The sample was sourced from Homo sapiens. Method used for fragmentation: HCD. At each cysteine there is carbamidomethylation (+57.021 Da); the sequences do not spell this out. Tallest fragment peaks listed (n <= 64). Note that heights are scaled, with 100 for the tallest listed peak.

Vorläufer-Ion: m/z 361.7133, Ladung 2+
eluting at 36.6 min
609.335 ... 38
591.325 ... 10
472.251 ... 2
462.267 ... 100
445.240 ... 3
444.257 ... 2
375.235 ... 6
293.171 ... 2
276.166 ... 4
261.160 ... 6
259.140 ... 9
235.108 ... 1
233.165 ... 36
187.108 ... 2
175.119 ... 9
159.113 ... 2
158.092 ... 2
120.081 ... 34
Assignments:
y1 +R 175.119
y2 +T 276.166
y3 +V 375.235
y4 +S 462.267
y5 +F 609.335
b2 +LF 261.160
y1-NH3 158.092
y2-NH3 259.140
y4-H2O 444.257
y4-NH3 445.240
y5-H2O 591.325
a2 233.165
internal SV-CO 159.113
internal SV 187.108
internal FS 235.108
F immonium 120.081
Candidate sequences: {"LFSVTR": 0.99}
Mods: none; Calculated mass: 721.4123 Da; Share of listed intensity explained: 99%; Bonds covered: 5 of 5; Observed mass: 721.412 Da; Order not fixed by the main ion series: none